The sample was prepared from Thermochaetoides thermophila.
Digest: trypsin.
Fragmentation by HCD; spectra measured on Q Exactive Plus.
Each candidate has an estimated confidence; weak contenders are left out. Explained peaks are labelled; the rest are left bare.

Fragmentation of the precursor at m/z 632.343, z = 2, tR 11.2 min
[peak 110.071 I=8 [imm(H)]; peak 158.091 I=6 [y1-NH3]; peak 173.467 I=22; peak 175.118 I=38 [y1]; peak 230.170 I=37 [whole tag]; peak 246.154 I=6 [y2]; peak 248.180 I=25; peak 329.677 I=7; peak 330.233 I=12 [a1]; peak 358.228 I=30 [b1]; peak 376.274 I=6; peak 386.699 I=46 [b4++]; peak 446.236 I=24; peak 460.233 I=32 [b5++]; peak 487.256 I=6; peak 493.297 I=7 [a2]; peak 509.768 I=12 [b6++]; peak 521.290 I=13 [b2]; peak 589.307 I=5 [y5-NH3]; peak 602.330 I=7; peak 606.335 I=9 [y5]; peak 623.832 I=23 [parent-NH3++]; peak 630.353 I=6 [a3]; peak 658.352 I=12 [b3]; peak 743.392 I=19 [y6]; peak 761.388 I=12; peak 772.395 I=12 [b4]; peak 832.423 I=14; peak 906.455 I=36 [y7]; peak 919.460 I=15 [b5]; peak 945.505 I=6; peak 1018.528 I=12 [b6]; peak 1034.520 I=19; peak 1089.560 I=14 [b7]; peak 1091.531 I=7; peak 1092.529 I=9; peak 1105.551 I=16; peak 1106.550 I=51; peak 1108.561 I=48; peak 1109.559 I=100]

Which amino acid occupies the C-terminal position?
R = arginine.

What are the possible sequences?
[TMT6plex]-QYHNFVAR (confidence 99%)

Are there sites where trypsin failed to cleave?
Zero.

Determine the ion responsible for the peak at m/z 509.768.
Assignment for m/z 509.768: b6++, i.e. the first 6 residues (QYHNFV), charge 2+.